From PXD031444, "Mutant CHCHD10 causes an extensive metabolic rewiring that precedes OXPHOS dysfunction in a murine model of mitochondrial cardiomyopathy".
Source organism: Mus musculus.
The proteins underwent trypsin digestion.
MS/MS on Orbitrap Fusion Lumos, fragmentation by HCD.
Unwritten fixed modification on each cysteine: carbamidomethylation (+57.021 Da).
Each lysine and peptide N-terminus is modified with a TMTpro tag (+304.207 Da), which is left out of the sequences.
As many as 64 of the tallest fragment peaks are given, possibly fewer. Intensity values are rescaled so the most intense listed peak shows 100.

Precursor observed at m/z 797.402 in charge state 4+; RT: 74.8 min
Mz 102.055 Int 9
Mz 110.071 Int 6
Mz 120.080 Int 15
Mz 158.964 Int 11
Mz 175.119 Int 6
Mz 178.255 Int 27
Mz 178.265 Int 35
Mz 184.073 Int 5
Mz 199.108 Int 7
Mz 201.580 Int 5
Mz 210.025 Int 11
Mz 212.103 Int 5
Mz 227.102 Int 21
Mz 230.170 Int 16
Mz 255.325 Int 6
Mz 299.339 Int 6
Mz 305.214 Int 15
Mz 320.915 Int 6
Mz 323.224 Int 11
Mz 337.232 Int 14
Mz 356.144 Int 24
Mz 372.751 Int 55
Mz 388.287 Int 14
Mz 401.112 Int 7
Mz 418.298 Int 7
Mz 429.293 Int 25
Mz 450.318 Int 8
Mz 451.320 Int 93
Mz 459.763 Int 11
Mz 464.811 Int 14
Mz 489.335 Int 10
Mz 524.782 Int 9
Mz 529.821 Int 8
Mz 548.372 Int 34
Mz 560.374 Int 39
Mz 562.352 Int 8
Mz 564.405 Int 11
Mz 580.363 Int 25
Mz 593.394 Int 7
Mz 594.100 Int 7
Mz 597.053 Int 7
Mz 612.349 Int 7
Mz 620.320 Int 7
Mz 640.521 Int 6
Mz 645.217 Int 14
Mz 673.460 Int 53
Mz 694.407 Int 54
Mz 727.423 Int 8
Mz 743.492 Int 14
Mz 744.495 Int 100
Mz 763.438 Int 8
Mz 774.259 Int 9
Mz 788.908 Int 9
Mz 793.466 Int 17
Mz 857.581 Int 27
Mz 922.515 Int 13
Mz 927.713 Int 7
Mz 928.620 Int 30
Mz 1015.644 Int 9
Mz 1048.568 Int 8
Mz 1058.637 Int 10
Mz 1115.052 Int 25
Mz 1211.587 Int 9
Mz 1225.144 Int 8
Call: LAALALASSENSSTPEECEEVNEK
Confidence: 90%
Mods: only the fixed ones
Molecular formula: C121[13C]14H222N30[15N]4O51S
Matched intensity: 53%
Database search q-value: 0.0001
Organism: Mus musculus
Order not shown by the fragments: S9-E17, C18-E19
Identified fragments: y1 +K = 451.320 | y2 +E = 580.363 | y3 +N = 694.407 | y4 +V = 793.466 | y5 +E = 922.515 | y7 +CE = 1211.587 | b1 +L = 418.298 | b2 +A = 489.335 | b3 +A = 560.374 | b4 +L = 673.460 | b5 +A = 744.495 | b6 +L = 857.581 | b7 +A = 928.620 | b8 +S = 1015.644 | y2-H2O = 562.352 | TP internal = 199.108 | PE internal = 227.102 | PEE internal = 356.144 | PEECE internal = 645.217 | PEECEE internal = 774.259 | imm E = 102.055 | cleaved tag = 305.214